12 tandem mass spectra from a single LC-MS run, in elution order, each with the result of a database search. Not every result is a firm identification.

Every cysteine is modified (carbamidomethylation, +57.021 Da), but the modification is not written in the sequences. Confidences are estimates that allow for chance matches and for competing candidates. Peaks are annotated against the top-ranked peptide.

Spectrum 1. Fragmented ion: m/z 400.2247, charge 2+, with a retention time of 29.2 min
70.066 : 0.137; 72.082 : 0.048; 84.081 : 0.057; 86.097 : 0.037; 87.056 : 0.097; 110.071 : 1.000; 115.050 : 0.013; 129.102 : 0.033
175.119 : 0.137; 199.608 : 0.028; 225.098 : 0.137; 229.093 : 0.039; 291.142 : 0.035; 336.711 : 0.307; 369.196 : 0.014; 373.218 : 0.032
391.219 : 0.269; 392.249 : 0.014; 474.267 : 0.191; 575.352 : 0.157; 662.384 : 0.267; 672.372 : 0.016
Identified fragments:
72.082 imm V
86.097 imm L/I
110.071 imm H
175.119 y(1)
225.098 b(2)
391.219 precursor-H2O^2
575.352 y(5)
662.384 y(6)
Possible peptides:
1) HSSIVTR [strong, 85%]
Modified residues: none; Molecular formula: C33H58N12O11; Calculated mass: 798.4348 Da; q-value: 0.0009

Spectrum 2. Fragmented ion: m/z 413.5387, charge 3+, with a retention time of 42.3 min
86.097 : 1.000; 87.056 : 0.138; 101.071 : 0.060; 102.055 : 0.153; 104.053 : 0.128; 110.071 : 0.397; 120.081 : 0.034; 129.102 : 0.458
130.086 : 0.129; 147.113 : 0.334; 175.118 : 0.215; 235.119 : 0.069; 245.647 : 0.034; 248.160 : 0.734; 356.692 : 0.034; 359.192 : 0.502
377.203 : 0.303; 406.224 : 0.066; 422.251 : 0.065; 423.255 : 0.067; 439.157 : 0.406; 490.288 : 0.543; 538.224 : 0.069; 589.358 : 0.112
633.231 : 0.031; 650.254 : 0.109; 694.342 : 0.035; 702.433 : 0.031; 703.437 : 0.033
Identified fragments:
86.097 imm L/I
101.071 a(1)
104.053 imm M
175.118 y(1)
245.647 y(4)^2
359.192 y(3)-H2O
377.203 y(3)
490.288 y(4)
589.358 y(5)
Possible peptides:
1) QTYCPVLAMR [weak, 45%]
2) QTYCPVIAMR [weak, 45%]

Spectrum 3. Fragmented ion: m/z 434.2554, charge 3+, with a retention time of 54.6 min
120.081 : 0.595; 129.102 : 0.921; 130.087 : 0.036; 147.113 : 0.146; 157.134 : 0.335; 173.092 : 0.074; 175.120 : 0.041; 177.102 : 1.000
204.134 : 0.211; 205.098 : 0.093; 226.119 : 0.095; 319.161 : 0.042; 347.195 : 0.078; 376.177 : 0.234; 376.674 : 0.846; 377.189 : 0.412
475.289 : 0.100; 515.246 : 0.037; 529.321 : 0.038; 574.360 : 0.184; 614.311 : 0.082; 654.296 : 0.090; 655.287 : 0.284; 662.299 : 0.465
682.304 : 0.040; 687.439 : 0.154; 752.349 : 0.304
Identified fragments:
129.102 y(1)-H2O
130.087 y(1)-NH3
147.113 y(1)
226.119 b(2)-H2O
347.195 y(3)
475.289 y(4)
515.246 b(5)
529.321 y(10)^2
574.360 y(5)
614.311 b(6)
687.439 y(6)
Possible peptides:
1) DKAEAVLVKAEK [strong, 90%]
Modified residues: none; Molecular formula: C57H101N15O19; Calculated mass: 1299.7398 Da; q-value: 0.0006

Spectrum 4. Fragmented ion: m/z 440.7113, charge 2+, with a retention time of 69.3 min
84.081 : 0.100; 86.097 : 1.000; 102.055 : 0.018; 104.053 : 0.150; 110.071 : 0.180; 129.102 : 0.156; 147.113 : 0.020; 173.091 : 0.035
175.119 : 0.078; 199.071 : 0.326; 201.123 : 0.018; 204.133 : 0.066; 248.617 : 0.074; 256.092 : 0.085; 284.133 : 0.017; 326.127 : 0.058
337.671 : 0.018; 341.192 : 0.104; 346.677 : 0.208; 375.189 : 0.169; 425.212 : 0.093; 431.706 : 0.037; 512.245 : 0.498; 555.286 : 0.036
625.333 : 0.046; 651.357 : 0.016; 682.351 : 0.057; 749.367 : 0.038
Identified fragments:
84.081 imm K-NH3
104.053 imm M
110.071 imm H
129.102 y(1)-H2O
147.113 y(1)
204.133 y(2)
326.127 b(3)
337.671 y(6)-H2O^2
341.192 y(3)
346.677 y(6)^2
375.189 y(7)^2
431.706 precursor-H2O^2
555.286 y(5)
749.367 y(7)
Possible peptides:
1) MGHVDHGK [strong, 90%]
Modified residues: none; Molecular formula: C36H57N13O11S; Calculated mass: 879.4021 Da; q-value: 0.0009

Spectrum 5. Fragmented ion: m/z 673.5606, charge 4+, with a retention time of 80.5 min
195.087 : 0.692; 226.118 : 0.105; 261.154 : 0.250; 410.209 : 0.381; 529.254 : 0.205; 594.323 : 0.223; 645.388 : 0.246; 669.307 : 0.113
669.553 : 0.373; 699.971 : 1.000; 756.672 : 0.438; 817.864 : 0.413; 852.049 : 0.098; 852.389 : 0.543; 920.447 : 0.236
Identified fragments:
195.087 b(2)
261.154 y(2)
529.254 y(10)^2
594.323 y(5)
669.307 precursor-NH3^4
699.971 b(20)^3
756.672 b(22)^3
817.864 b(15)^2
852.049 y(24)^3
920.447 y(9)
Possible peptides:
1) HGFTNPDADRLSHGEHGGPDIGYNK [strong, 90%]
Modified residues: none; Molecular formula: C115H167N37O39; Calculated mass: 2690.2222 Da; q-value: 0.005

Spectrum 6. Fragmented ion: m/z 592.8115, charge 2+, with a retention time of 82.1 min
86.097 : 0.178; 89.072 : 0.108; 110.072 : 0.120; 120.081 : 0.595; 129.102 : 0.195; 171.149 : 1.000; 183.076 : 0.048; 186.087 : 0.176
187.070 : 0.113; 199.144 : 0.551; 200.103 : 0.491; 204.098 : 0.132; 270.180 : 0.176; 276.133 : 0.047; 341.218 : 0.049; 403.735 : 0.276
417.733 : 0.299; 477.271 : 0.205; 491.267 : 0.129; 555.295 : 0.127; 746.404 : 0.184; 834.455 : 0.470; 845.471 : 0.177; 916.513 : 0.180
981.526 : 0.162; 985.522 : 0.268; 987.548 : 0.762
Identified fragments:
86.097 imm L/I
110.072 imm H
120.081 imm F
183.076 b(2)-NH3
186.087 y(2)-H2O
187.070 y(2)-NH3
200.103 b(2)
204.098 y(2)
276.133 internal-FQ
417.733 b(7)^2
491.267 b(8)^2
555.295 b(9)^2
834.455 b(7)
981.526 b(8)
985.522 y(8)
Possible peptides:
1) AQLLRDHFQG [strong, 90%]
Modified residues: none; Molecular formula: C52H81N17O15; Calculated mass: 1183.6098 Da; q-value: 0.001

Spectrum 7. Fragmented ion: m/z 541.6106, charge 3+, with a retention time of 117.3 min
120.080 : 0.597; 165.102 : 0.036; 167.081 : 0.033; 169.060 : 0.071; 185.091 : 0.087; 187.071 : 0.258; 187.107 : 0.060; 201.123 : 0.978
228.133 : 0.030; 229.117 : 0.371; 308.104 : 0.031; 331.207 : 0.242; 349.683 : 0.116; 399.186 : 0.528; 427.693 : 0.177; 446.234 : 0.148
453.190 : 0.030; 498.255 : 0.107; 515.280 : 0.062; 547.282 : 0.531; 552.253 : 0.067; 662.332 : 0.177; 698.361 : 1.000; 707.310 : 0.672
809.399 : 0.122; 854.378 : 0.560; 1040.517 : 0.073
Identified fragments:
169.060 b(2)-H2O
187.071 b(2)
349.683 y(6)^2
399.186 internal-PSVD
453.190 internal-PSMH
498.255 internal-PSVDV
552.253 internal-PSMHV
662.332 y(12)^2
698.361 y(6)
809.399 y(7)-NH3
1040.517 y(9)
Possible peptides:
1) EGLPSVDVQPSMHVK [strong, 90%]
Modified residues: none; Molecular formula: C70H115N19O23S; Calculated mass: 1621.8134 Da; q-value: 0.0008

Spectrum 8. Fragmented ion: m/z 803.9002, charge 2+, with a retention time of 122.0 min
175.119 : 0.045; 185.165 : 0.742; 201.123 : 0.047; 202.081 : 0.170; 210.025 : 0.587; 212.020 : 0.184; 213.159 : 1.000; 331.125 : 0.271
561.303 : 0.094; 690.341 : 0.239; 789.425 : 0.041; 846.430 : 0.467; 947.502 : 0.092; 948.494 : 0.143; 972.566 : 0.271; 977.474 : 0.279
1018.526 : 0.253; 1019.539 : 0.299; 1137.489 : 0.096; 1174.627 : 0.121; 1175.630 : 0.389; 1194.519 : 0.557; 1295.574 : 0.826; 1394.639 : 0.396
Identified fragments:
175.119 y(1)
185.165 a(2)
201.123 internal-VT
213.159 b(2)
561.303 y(5)
690.341 y(6)
846.430 y(8)
977.474 y(9)
1137.489 y(10)
1194.519 y(11)
1295.574 y(12)
1394.639 y(13)
Possible peptides:
1) VIVTGCMGVEEGSIR [very strong, 99%]
Modified residues: only the fixed ones; Molecular formula: C66H115N19O23S2; Calculated mass: 1605.7855 Da; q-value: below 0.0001

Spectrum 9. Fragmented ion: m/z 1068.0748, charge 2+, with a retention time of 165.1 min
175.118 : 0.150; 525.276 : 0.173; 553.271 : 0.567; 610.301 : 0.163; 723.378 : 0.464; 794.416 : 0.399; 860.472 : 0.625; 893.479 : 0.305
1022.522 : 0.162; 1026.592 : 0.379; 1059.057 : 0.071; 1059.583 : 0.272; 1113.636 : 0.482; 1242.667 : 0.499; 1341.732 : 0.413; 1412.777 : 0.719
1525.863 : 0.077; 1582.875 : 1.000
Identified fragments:
175.118 y(1)
525.276 a(5)
553.271 b(5)
610.301 b(6)
723.378 b(7)
794.416 b(8)
860.472 y(16)^2
893.479 b(9)
1022.522 b(10)
1026.592 y(9)
1059.057 precursor-H2O^2
1113.636 y(10)
1242.667 y(11)
1341.732 y(12)
1412.777 y(13)
1525.863 y(14)
1582.875 y(15)
Possible peptides:
1) SQSLHGLAVESPQASLELIR [strong, 90%]
Modified residues: none; Molecular formula: C92H155N27O31; Calculated mass: 2134.1382 Da; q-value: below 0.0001

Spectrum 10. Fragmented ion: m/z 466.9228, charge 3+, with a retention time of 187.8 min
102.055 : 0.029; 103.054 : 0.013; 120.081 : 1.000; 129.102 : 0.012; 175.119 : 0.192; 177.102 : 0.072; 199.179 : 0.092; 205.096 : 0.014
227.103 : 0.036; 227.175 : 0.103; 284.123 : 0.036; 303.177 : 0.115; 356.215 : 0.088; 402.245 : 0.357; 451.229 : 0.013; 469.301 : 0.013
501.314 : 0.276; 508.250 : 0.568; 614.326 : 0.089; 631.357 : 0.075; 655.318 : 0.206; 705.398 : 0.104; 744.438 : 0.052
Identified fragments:
102.055 imm E
120.081 b(2)-H2O^2
175.119 y(1)
177.102 internal-FG-CO
205.096 internal-FG
451.229 y(3)
508.250 y(4)
614.326 b(5)-NH3
631.357 b(5)
655.318 y(5)
744.438 b(6)
Possible peptides:
1) KQFLNLFGFER [very strong, 99%]
Modified residues: none; Molecular formula: C67H99N17O16; Calculated mass: 1397.7456 Da; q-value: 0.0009

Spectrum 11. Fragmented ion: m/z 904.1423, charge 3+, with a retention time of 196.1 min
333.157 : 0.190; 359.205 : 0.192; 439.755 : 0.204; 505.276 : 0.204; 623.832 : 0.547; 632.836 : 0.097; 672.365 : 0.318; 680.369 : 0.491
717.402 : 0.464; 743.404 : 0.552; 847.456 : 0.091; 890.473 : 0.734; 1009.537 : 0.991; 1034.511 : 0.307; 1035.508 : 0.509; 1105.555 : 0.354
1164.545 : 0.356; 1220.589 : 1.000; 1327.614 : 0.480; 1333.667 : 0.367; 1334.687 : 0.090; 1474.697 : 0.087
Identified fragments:
359.205 y(3)
439.755 b(8)^2
505.276 b(9)^2
623.832 b(12)-H2O^2
632.836 b(12)^2
672.365 y(6)
680.369 b(13)-H2O^2
743.404 y(7)
890.473 y(8)
1009.537 b(9)
1105.555 y(10)
1220.589 y(11)
1333.667 y(12)
Possible peptides:
1) VLARPGHFMPASLIDSQFAALESPR [strong, 90%]
Modified residues: none; Molecular formula: C122H192N34O34S; Calculated mass: 2709.4061 Da; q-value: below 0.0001

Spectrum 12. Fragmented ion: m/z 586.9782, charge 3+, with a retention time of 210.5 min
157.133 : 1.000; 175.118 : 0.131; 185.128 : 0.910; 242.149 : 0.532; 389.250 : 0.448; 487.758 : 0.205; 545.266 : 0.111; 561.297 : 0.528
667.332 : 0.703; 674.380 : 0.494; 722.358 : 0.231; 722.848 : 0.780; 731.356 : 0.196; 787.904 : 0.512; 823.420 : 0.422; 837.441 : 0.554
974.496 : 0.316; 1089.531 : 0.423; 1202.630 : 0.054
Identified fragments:
157.133 a(2)
175.118 y(1)
185.128 b(2)
242.149 internal-LQ
389.250 y(3)
487.758 y(8)^2
545.266 y(9)^2
561.297 y(5)
667.332 y(11)^2
674.380 y(6)
722.358 y(12)-H2O^2
722.848 y(12)-NH3^2
731.356 y(12)^2
787.904 y(13)^2
823.420 y(14)^2
837.441 y(7)
974.496 y(8)
1089.531 y(9)
1202.630 y(10)
Possible peptides:
1) LALQMIDHYLGDTLR [weak, 50%]
2) IALQMIDHYLGDTLR [weak, 50%]

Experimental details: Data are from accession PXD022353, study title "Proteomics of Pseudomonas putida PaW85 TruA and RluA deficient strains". Organism(s): Pseudomonas putida KT2440. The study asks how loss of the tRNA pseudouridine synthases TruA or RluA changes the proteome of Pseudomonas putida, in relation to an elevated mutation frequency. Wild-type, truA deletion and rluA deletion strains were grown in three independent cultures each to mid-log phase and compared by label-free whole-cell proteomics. Sample details: strain: PaW85 (KT2440 isogenic); material: whole cells; genotype: rluA deletion; medium: M9 glucose + casamino acids; time: mid-log phase. Digestion protease: trypsin. Mass spectrometer: LTQ Orbitrap XL.